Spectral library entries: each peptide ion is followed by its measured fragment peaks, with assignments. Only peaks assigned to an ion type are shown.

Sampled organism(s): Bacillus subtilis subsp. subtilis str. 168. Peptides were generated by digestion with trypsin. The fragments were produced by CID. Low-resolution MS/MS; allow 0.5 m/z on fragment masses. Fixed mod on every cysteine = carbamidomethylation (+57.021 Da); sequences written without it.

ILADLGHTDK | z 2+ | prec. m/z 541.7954
moz: 199.13; y: 17; annotation: a2,
moz: 227.13; y: 11; annotation: b2,
moz: 298.24; y: 2; annotation: b3,
moz: 335.78; y: 3; annotation: y6^2+,
moz: 363.31; y: 5; annotation: y3,
moz: 413.21; y: 11; annotation: b4,
moz: 414.27; y: 1; annotation: b4 M+1,
moz: 419.79; y: 3; annotation: y8-H2O^2+,
moz: 428.83; y: 21; annotation: y8^2+,
moz: 485.25; y: 17; annotation: y9^2+,
moz: 498.48; y: 3; annotation: a5,
moz: 500.36; y: 3; annotation: y4,
moz: 526.43; y: 5; annotation: b5,
moz: 527.25; y: 1; annotation: b5 M+1,
moz: 532.90; y: 39; annotation: precursor-H2O^2+,
moz: 557.32; y: 17; annotation: y5,
moz: 558.40; y: 3; annotation: y5 M+1,
moz: 670.43; y: 22; annotation: y6,
moz: 671.54; y: 3; annotation: y6 M+1,
moz: 720.46; y: 6; annotation: b7,
moz: 721.58; y: 1; annotation: b7 M+1,
moz: 785.45; y: 16; annotation: y7,
moz: 786.58; y: 5; annotation: y7 M+1,
moz: 838.44; y: 6; annotation: y8-H2O,
moz: 839.59; y: 3; annotation: y8-H2O M+1,
moz: 856.48; y: 100; annotation: y8,
moz: 857.47; y: 17; annotation: y8 M+1,
moz: 936.59; y: 5; annotation: b9
Estimated confidence: 0.99

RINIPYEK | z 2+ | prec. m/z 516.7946
moz: 258.14; y: 14; annotation: y2-H2O,
moz: 276.12; y: 9; annotation: y2,
moz: 384.29; y: 7; annotation: b3,
moz: 439.32; y: 4; annotation: y3,
moz: 469.29; y: 24; annotation: a4,
moz: 480.42; y: 5; annotation: b4-NH3,
moz: 497.29; y: 67; annotation: b4,
moz: 507.79; y: 100; annotation: precursor-H2O^2+,
moz: 536.24; y: 35; annotation: y4,
moz: 537.35; y: 7; annotation: y4 M+1,
moz: 757.50; y: 45; annotation: b6,
moz: 758.47; y: 14; annotation: b6 M+1,
moz: 886.46; y: 57; annotation: b7,
moz: 887.56; y: 27; annotation: b7 M+1
Estimated confidence: 0.95

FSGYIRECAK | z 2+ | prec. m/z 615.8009
moz: 378.33; y: 10; annotation: y3,
moz: 489.26; y: 10; annotation: y4-H2O,
moz: 542.55; y: 74; annotation: y9^2+,
moz: 607.05; y: 100; annotation: precursor-H2O^2+,
moz: 663.43; y: 28; annotation: y5,
moz: 759.45; y: 11; annotation: y6-NH3,
moz: 776.57; y: 42; annotation: y6,
moz: 777.48; y: 11; annotation: y6 M+1,
moz: 853.48; y: 16; annotation: b7,
moz: 996.58; y: 38; annotation: y8,
moz: 997.65; y: 17; annotation: y8 M+1,
moz: 1013.60; y: 14; annotation: b8,
moz: 1083.64; y: 12; annotation: y9,
moz: 1084.58; y: 24; annotation: b9,
moz: 1085.62; y: 17; annotation: b9 M+1
Estimated confidence: 0.99

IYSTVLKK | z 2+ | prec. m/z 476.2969
moz: 136.08; y: 4; annotation: Y immonium,
moz: 249.11; y: 27; annotation: a2,
moz: 257.17; y: 3; annotation: y2-H2O,
moz: 277.12; y: 14; annotation: b2,
moz: 388.42; y: 5; annotation: y3,
moz: 465.34; y: 4; annotation: b4,
moz: 467.07; y: 89; annotation: precursor-H2O^2+,
moz: 487.56; y: 4; annotation: y4,
moz: 588.66; y: 9; annotation: y5,
moz: 657.56; y: 7; annotation: y6-H2O,
moz: 675.48; y: 100; annotation: y6,
moz: 676.57; y: 27; annotation: y6 M+1,
moz: 838.63; y: 16; annotation: y7,
moz: 839.64; y: 6; annotation: y7 M+1
Estimated confidence: 0.98

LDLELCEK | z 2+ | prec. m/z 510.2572
moz: 201.13; y: 7; annotation: a2,
moz: 229.16; y: 19; annotation: b2,
moz: 342.22; y: 7; annotation: b3,
moz: 396.21; y: 15; annotation: y6^2+,
moz: 436.14; y: 22; annotation: y3,
moz: 443.26; y: 3; annotation: a4,
moz: 453.18; y: 8; annotation: b4-H2O,
moz: 471.18; y: 18; annotation: b4,
moz: 472.31; y: 2; annotation: b4 M+1,
moz: 501.20; y: 52; annotation: precursor-H2O^2+,
moz: 549.25; y: 50; annotation: y4,
moz: 550.39; y: 3; annotation: y4 M+1,
moz: 556.36; y: 3; annotation: a5,
moz: 584.24; y: 6; annotation: b5,
moz: 678.33; y: 46; annotation: y5,
moz: 679.40; y: 2; annotation: y5 M+1,
moz: 791.42; y: 100; annotation: y6,
moz: 792.51; y: 4; annotation: y6 M+1,
moz: 873.48; y: 4; annotation: b7,
moz: 906.41; y: 17; annotation: y7,
moz: 907.31; y: 2; annotation: y7 M+1
Estimated confidence: 0.99

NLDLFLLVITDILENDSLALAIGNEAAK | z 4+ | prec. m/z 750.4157
moz: 456.35; y: 9; annotation: b4,
moz: 532.46; y: 19; annotation: y5,
moz: 572.43; y: 11; annotation: y6-NH3,
moz: 589.31; y: 100; annotation: y6,
moz: 590.44; y: 25; annotation: y6 M+1,
moz: 603.59; y: 8; annotation: b5,
moz: 702.50; y: 52; annotation: y7,
moz: 703.63; y: 9; annotation: y7 M+1,
moz: 716.53; y: 7; annotation: b6,
moz: 773.67; y: 30; annotation: y8,
moz: 774.64; y: 11; annotation: y8 M+1,
moz: 829.74; y: 11; annotation: b7,
moz: 886.70; y: 14; annotation: y9,
moz: 911.69; y: 9; annotation: b8-NH3,
moz: 928.70; y: 44; annotation: b8,
moz: 929.74; y: 25; annotation: b8 M+1,
moz: 1041.81; y: 16; annotation: b9,
moz: 1257.81; y: 9; annotation: b11,
moz: 1258.87; y: 8; annotation: b11 M+1,
moz: 1370.93; y: 11; annotation: b12,
moz: 1372.03; y: 7; annotation: b12 M+1
Estimated confidence: 0.99